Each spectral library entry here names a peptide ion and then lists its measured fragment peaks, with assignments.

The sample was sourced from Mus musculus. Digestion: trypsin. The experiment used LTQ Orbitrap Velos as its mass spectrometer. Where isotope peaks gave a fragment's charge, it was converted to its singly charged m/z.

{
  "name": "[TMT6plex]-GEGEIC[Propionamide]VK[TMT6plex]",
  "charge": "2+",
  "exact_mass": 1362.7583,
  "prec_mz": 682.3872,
  "MZ": [103.805,108.248,143.898,145.367,156.297,182.471,206.086,218.815,230.171,235.676,258.637,283.028,319.492,376.278,416.233,436.677,441.729,473.060,475.345,480.976,602.302,649.397,687.403,715.380,762.483,889.433,948.553,1134.597,1205.645,1209.669,1239.575,1363.775],
  "rel": [23,24,26,23,26,25,22,26,250,22,26,22,26,106,67,27,24,25,34,25,82,86,49,83,33,73,42,56,719,90,25,999],
  "annotation": ["","","","","","","","","cleaved tag","","","","","y1","b2","","","","y2","","b4","y3","","b5","y4","b6","y6","","","","","precursor"]
}
Est. probability: 0.99

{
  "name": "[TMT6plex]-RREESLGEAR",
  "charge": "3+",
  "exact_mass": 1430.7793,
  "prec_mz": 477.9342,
  "MZ": [158.092,175.119,246.156,250.681,400.732,432.222,466.253,471.931,523.768,542.374,615.345,630.331,632.335,890.430,1057.597,1158.645,1169.614,1186.639,1257.665,1274.670,1389.767,1414.763,1431.788],
  "rel": [15,41,125,17,25,13,11,68,11,24,13,13,24,11,10,29,32,122,33,53,39,217,999],
  "annotation": ["y1-NH3","y1","y2","","b4^2","y4","","precursor-H2O^3","y9^2","b2","","","y6","y8","b7","a8","b8-NH3","b8","b9","","","","precursor"]
}
Est. probability: 0.99

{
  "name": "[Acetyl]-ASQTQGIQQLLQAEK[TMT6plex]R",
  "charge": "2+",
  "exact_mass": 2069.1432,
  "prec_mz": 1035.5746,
  "MZ": [101.071,105.066,114.055,175.119,198.088,200.104,201.088,216.098,230.171,287.135,299.136,311.136,329.147,412.182,430.195,513.279,530.306,532.377,615.274,645.333,732.461,756.450,843.493,869.534,970.581,973.600,1041.618,1086.682,1187.678,1215.652,1326.777,1328.748,1342.805,1512.914,1542.852,1640.969,1914.035,1915.021,1918.056,2072.149],
  "rel": [80,71,70,282,86,111,70,213,244,93,80,165,111,99,136,68,999,138,231,319,88,172,77,122,109,128,162,140,68,91,112,68,285,258,125,98,73,447,71,486],
  "annotation": ["immonium Q","","b1","y1","","","b2","","cleaved tag","internal-TQG","","b3-H2O","b3","b4-H2O","b4","","","y2","b6","","y4","","y5-NH3","","","y6","","y7","","","","","y9","y11","","y12","","","",""]
}
Est. probability: 0.99